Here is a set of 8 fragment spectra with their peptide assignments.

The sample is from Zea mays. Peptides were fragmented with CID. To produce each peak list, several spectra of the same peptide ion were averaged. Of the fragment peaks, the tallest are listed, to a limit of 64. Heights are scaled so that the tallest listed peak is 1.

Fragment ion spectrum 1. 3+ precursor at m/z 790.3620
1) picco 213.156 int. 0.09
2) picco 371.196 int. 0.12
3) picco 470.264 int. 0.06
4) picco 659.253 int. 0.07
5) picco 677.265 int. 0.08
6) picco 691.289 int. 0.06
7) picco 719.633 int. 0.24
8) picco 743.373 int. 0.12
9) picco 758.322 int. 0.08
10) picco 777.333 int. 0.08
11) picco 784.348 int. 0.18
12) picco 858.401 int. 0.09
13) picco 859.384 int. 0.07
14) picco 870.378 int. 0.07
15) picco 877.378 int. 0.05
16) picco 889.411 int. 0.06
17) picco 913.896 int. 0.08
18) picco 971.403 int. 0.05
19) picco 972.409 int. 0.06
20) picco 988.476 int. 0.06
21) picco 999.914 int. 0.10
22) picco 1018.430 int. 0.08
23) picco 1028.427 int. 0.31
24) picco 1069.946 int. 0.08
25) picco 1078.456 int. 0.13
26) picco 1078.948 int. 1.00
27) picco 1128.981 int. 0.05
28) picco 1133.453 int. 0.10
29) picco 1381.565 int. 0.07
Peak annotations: [(213.156, "b2"), (371.196, "y3"), (470.264, "y4"), (691.289, "y11^2+"), (719.633, "y20^3+"), (743.373, "y6"), (784.348, "parent-18^3+"), (858.401, "y7"), (870.378, "y15^2+"), (889.411, "b10"), (913.896, "y16^2+"), (971.403, "y17^2+"), (988.476, "b11"), (999.914, "y18^2+"), (1018.430, "y8"), (1028.427, "y19^2+"), (1069.946, "y20-18^2+"), (1078.948, "y20^2+"), (1133.453, "y9"), (1381.565, "y11")]
Putative IDs:
#1 LVTGGDSSTAVTFDC(+57.02)N(+0.98)SWVHSK (99%)
Mods: carbamidomethylation on C15 and deamidation on N16 | Residues the ladder does not order: L1-V2, S8-A10, T12-F13, S17-W18, H20-K22

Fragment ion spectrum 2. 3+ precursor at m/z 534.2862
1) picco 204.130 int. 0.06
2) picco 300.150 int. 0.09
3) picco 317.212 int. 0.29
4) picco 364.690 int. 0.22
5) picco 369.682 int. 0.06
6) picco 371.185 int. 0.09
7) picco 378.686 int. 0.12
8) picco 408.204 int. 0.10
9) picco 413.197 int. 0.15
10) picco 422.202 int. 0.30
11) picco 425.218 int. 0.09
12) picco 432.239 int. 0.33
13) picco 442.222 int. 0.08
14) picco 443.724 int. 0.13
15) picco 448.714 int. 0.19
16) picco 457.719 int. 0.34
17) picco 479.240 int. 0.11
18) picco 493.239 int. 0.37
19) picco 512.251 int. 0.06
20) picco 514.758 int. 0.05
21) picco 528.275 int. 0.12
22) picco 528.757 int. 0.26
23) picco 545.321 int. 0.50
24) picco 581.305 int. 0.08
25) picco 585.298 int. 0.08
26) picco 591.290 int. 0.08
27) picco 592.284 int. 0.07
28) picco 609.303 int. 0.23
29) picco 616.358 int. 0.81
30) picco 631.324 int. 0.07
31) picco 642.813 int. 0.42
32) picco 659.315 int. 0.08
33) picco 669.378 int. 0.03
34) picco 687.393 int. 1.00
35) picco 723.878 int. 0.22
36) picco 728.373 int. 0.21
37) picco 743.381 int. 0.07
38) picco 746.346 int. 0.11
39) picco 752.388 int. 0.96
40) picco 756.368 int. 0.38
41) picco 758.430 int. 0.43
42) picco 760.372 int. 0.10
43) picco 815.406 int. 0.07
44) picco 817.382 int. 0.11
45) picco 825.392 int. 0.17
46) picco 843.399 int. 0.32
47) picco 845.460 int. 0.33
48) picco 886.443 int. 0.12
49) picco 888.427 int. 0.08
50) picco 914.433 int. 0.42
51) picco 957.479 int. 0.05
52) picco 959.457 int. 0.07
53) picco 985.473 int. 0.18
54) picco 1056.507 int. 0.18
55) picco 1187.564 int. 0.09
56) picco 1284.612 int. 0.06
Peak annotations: [(204.130, "y2"), (300.150, "int ALD"), (317.212, "y3"), (369.682, "b7-18^2+"), (371.185, "int AALD"), (378.686, "b7^2+"), (413.197, "b8-18^2+"), (422.202, "b8^2+"), (425.218, "b4"), (432.239, "y4"), (448.714, "b9-18^2+"), (457.719, "b9^2+"), (493.239, "b10^2+"), (528.275, "parent-18^3+"), (528.757, "b11^2+"), (545.321, "y5"), (581.305, "a6"), (585.298, "b12^2+"), (591.290, "b6-18"), (609.303, "b6"), (616.358, "y6"), (642.813, "b13^2+"), (669.378, "y7-18"), (687.393, "y7"), (723.878, "y14^2+"), (728.373, "a7"), (743.381, "y15-18^2+"), (752.388, "y15^2+"), (756.368, "b7"), (758.430, "y8"), (815.406, "a8"), (825.392, "b8-18"), (843.399, "b8"), (845.460, "y9"), (886.443, "a9"), (914.433, "b9"), (957.479, "a10"), (985.473, "b10"), (1056.507, "b11"), (1284.612, "b13")]
Putative IDs:
#1 PGNRPSFSAAALDLGK (99%)
Mods: none | Residues the ladder does not order: N3-R4, P5-S6, G15-K16

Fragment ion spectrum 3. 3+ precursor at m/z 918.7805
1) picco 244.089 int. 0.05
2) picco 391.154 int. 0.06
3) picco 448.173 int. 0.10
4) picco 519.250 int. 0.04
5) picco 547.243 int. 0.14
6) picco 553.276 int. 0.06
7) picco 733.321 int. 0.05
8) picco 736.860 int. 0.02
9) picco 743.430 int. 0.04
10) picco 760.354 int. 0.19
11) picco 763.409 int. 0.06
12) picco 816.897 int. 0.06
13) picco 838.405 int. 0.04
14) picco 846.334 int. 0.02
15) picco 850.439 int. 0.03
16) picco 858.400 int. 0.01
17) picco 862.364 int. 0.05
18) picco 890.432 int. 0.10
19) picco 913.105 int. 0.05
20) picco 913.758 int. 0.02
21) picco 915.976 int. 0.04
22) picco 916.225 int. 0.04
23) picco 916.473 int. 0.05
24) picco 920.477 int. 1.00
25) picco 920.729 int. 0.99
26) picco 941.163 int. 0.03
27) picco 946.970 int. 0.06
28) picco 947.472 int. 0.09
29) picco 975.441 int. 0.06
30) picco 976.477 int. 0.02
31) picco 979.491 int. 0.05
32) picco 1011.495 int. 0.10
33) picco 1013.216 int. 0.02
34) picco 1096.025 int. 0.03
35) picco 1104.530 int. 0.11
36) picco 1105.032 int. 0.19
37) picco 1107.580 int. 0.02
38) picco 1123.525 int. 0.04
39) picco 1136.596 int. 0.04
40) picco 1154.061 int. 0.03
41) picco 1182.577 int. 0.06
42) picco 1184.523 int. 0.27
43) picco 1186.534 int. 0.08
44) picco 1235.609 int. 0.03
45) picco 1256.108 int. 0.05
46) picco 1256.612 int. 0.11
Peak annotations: [(244.089, "b2"), (391.154, "b3"), (448.173, "b4"), (519.250, "a5"), (547.243, "b5"), (553.276, "y5"), (733.321, "b6"), (760.354, "y15^2+"), (763.409, "y7"), (816.897, "y16^2+"), (850.439, "y8"), (862.364, "b7"), (890.432, "y17^2+"), (946.970, "y18^2+"), (947.472, "y18^2+ isotope"), (975.441, "b8"), (1011.495, "y19^2+"), (1096.025, "y20-17^2+"), (1104.530, "y20^2+"), (1105.032, "y20^2+ isotope"), (1123.525, "y11"), (1154.061, "y21^2+"), (1182.577, "y22^2+"), (1256.108, "y23^2+"), (1256.612, "y23^2+ isotope")]
Putative IDs:
#1 NEFGVWEIFLPNNADGTSPIPHGSR (99%)
Mods: none | Protein: 1,4-alpha-glucan-branching enzyme 2, chloroplastic/amyloplastic (SBE1, Q08047) | Residues: 206-230 | Residues the ladder does not order: N1-E2, P11-A14, D15-T17, P19-I20, P21-R25

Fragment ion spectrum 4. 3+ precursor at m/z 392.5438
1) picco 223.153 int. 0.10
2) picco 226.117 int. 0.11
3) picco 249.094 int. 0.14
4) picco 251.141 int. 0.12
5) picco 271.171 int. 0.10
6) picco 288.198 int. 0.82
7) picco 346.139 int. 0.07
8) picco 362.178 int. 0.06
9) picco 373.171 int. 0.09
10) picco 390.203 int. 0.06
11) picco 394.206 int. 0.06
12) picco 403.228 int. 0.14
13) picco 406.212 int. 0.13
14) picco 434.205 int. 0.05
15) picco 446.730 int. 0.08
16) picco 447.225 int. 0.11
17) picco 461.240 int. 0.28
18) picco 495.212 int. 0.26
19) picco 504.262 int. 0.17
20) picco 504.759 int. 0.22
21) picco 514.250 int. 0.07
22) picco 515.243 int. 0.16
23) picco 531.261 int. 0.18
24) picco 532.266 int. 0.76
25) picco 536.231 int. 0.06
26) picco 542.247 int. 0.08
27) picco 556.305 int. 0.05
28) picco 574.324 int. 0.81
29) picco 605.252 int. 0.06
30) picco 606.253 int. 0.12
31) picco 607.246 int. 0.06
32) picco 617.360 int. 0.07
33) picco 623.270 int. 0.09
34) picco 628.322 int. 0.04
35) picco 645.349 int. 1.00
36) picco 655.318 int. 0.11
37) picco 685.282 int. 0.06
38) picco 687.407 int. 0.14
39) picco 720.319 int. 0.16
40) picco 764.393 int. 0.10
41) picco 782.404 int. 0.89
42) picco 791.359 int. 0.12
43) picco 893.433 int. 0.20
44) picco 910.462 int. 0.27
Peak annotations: [(226.117, "int PQ"), (271.171, "y2-17"), (288.198, "y2"), (394.206, "b4"), (403.228, "y3"), (434.205, "int APQH"), (446.730, "y7-18^2+"), (447.225, "y7-17^2+"), (495.212, "int HIED"), (504.262, "y8^2+"), (514.250, "y4-18"), (515.243, "y4-17"), (531.261, "b5"), (532.266, "y4"), (628.322, "y5-17"), (645.349, "y5"), (720.319, "int PQHIED"), (764.393, "y6-18"), (782.404, "y6"), (893.433, "y7-17"), (910.462, "y7")]
Putative IDs:
#1 PAPQHIEDIR (99%)
Mods: none | Residues the ladder does not order: P1-A2, I9-R10

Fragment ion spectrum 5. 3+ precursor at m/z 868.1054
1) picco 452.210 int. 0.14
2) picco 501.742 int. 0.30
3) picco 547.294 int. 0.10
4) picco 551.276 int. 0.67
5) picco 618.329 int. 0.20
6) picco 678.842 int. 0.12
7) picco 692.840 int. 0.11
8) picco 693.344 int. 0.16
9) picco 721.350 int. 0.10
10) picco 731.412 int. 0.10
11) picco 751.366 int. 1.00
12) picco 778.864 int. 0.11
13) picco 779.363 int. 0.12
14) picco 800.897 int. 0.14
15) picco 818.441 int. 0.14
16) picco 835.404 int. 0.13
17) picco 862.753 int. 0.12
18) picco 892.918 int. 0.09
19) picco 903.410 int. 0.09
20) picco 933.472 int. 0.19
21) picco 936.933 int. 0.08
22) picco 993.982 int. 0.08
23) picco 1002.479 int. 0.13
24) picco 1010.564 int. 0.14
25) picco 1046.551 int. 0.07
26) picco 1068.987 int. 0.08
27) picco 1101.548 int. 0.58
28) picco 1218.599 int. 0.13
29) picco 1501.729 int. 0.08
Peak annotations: [(452.210, "b8^2+"), (501.742, "b9^2+"), (547.294, "y4"), (551.276, "b10^2+"), (618.329, "y5"), (692.840, "b12^2+"), (693.344, "b12^2+ isotope"), (721.350, "b13^2+"), (731.412, "y6"), (751.366, "y13^2+"), (778.864, "b14^2+"), (779.363, "b14^2+ isotope"), (800.897, "y14^2+"), (818.441, "y7"), (835.404, "b15^2+"), (892.918, "b16^2+"), (903.410, "b8"), (933.472, "y8"), (1002.479, "b9"), (1046.551, "y9"), (1101.548, "b10"), (1218.599, "y11"), (1501.729, "y13")]
Putative IDs:
#1 LGLC(+57.02)HGHQVVPWGDLDSLAMLQR (99%)
Mods: carbamidomethylation on C4 | Residues the ladder does not order: L1-Q8, P11-W12, M20-R23

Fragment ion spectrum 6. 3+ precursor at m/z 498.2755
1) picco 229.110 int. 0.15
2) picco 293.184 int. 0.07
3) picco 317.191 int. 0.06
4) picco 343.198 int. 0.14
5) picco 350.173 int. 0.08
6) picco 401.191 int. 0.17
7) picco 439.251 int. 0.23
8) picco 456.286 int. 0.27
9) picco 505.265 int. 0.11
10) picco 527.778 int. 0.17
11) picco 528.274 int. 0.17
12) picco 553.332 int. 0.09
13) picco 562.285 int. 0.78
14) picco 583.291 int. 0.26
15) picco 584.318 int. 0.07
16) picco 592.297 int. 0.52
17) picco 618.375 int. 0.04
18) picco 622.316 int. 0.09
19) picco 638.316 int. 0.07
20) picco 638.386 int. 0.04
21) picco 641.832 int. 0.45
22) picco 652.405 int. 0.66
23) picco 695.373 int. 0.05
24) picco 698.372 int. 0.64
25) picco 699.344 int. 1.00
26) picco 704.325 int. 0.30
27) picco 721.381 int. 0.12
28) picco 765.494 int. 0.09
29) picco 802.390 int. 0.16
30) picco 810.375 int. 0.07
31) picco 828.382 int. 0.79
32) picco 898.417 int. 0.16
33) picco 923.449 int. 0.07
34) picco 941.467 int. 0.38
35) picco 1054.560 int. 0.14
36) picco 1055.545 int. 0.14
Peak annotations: [(229.110, "int VE"), (317.191, "y3"), (350.173, "y7^2+"), (439.251, "b4"), (505.265, "y5"), (527.778, "y10^2+"), (528.274, "y10^2+ isotope"), (562.285, "y6"), (583.291, "y11-18^2+"), (592.297, "y11^2+"), (641.832, "y12^2+"), (698.372, "y13^2+"), (699.344, "y7"), (810.375, "y8-18"), (828.382, "y8"), (923.449, "y9-18"), (941.467, "y9")]
Putative IDs:
#1 PLVELLEHGSTAAR (99%)
Mods: none | Residues the ladder does not order: S10-T11, A12-R14

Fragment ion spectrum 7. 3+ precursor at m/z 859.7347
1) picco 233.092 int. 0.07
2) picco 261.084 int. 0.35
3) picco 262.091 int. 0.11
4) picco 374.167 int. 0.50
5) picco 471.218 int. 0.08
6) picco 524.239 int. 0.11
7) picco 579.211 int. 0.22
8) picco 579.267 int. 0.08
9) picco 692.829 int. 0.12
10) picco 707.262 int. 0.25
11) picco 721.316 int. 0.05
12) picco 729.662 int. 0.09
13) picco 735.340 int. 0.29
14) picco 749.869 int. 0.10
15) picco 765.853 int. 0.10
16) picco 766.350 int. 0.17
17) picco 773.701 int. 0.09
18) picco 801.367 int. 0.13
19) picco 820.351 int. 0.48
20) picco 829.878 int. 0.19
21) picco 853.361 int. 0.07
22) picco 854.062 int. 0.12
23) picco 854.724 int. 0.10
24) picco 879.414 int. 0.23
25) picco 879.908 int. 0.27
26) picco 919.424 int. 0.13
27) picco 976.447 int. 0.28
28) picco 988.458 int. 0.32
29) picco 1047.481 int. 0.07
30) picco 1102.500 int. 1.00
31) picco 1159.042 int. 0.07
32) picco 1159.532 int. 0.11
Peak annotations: [(233.092, "a2"), (261.084, "b2"), (262.091, "b2 isotope"), (374.167, "b3"), (471.218, "b4"), (524.239, "y9^2+"), (579.211, "y4"), (707.262, "y5"), (721.316, "b14-18^2+"), (735.340, "y21^3+"), (765.853, "b15^2+"), (766.350, "b15^2+ isotope"), (801.367, "b16^2+"), (820.351, "y6"), (829.878, "b17^2+"), (854.062, "parent-17^3+"), (879.414, "b18^2+"), (879.908, "b18^2+ isotope"), (919.424, "y7"), (976.447, "y8"), (988.458, "y19^2+"), (1047.481, "y9"), (1102.500, "y21^2+"), (1159.042, "y22^2+"), (1159.532, "y22^2+ isotope")]
Putative IDs:
#1 MEIPMPGHPVSPGEAAGVLQDC(+57.02)ER (90%)
Mods: carbamidomethylation on C22 | Residues the ladder does not order: M1-E2, P6-A15, D21-R24

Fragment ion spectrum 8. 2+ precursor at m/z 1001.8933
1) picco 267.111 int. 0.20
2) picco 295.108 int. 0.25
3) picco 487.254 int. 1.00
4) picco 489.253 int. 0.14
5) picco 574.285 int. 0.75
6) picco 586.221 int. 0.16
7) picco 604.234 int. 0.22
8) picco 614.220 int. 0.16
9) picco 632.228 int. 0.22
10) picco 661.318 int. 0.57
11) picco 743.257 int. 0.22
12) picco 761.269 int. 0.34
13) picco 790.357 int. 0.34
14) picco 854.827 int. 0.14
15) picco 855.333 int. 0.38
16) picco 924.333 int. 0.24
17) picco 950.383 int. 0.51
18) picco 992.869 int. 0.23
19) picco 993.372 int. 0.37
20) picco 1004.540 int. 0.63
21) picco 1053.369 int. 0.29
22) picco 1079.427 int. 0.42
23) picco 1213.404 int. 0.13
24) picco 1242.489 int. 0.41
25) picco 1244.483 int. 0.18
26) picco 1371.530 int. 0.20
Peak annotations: [(267.111, "a2"), (295.108, "b2"), (487.254, "y4"), (574.285, "y5"), (604.234, "a5"), (614.220, "b5-18"), (632.228, "b5"), (661.318, "y6"), (743.257, "b6-18"), (761.269, "b6"), (790.357, "y7"), (854.827, "y14^2+"), (924.333, "b7"), (950.383, "y8"), (992.869, "parent-18^2+"), (993.372, "parent-17^2+"), (1053.369, "b8"), (1079.427, "y9"), (1213.404, "b9"), (1242.489, "y10"), (1371.530, "y11")]
Putative IDs:
#1 MYSSYEYEC(+57.02)ESSPTNR (99%)
Mods: carbamidomethylation on C9 | Residues the ladder does not order: M1-Y2, S3-Y5, P13-R16